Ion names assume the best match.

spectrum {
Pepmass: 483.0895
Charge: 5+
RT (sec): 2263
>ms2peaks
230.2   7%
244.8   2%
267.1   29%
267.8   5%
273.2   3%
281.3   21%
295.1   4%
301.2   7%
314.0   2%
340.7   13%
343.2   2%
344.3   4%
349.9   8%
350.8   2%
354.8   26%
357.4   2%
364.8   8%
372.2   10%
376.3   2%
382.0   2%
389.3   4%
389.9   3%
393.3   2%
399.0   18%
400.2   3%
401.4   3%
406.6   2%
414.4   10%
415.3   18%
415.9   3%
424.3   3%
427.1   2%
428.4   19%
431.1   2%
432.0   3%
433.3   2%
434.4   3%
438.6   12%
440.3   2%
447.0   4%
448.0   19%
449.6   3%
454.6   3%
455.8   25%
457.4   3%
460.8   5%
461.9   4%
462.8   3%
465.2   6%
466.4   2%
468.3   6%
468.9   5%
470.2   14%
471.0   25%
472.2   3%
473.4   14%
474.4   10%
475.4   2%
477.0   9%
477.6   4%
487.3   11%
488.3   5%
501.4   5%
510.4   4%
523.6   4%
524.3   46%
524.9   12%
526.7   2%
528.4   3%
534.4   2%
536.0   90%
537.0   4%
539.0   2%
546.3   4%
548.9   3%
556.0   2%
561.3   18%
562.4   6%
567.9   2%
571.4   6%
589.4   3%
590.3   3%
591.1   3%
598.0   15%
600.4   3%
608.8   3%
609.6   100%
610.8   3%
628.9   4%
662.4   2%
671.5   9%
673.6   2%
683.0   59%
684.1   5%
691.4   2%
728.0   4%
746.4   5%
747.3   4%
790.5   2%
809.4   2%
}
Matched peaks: y2 at 473.4; y5++ at 415.3; y7++ at 536.0; y8++ at 609.6; y9++ at 683.0; b1 at 301.2; b2 at 372.2; b3 at 487.3; b8++ at 524.3; b9++ at 598.0; b10++ at 671.5; b9+++ or b6++ at 399.0; b7++ or y9+++ at 455.8
Likeliest peptide: (tmt)-AADGRPLHFFIQTVRPK(tmt) (confidence 99%)
Mods: a TMT 6/10/11-plex tag on the N-terminus and a TMT 6/10/11-plex tag on K17; Formula: C106[13C]8H181N29[15N]2O26; Calculated monoisotopic mass: 2410.4003 Da; Mass error: +4.5 ppm; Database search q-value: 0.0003; Protein's organism: Mus musculus; Residues whose order the peaks leave open: G4-H8, I11-Q12, T13-R15, P16-K17

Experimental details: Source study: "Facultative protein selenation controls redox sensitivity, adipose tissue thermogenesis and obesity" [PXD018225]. The biological material was derived from Mus musculus. The proteins had been digested by trypsin. Mass spectrometer: LTQ Orbitrap Velos. Fragmentation method: CID. Fragment masses are of low resolution, good to about 0.5 m/z.